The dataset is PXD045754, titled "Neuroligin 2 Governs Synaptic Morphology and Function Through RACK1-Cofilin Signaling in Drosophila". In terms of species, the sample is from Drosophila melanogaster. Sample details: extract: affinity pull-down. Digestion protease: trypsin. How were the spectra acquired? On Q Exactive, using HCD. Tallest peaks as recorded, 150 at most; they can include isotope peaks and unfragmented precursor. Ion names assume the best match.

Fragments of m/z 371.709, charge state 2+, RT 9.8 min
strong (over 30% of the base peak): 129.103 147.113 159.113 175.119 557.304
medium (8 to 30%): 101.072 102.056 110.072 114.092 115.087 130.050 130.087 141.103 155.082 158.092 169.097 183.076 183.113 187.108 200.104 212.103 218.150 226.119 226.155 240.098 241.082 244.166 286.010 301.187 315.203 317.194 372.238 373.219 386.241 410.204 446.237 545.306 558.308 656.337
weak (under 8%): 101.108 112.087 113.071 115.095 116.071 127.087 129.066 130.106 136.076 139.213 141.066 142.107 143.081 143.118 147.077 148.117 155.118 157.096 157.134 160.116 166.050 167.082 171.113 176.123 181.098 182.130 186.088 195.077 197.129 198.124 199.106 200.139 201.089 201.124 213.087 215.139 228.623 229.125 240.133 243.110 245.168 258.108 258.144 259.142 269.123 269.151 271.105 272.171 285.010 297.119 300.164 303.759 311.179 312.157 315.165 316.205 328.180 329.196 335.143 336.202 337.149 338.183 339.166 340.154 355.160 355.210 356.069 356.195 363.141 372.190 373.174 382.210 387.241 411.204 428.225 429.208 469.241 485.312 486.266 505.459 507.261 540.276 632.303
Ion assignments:
mz,ion
147.11,y(1) +K
218.15,y(2) +A
315.20,y(3) +P
386.24,y(4) +A
485.31,y(5) +V
258.11,b(2) +QE
129.10,y(1)-H2O
130.09,y(1)-NH3
200.14,y(2)-H2O
201.12,y(2)-NH3
240.10,b(2)-H2O
241.08,b(2)-NH3
339.17,b(3)-H2O
340.15,b(3)-NH3
410.20,b(4)-H2O
507.26,b(5)-H2O
101.07,a(1)
101.11,K immonium
102.06,E immonium
130.11,y(1)-H2O M+1
148.12,y(1) M+1
316.21,y(3) M+1
387.24,y(4) M+1
411.20,b(4)-H2O M+1
Proposed peptide: QEVAPAK
How sure: high
Elemental formula: C32H55N9O11 | Calculated mass: 741.4021 Da | Bond coverage: 5 of 6 | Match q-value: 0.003 | Neutral mass: 741.403 Da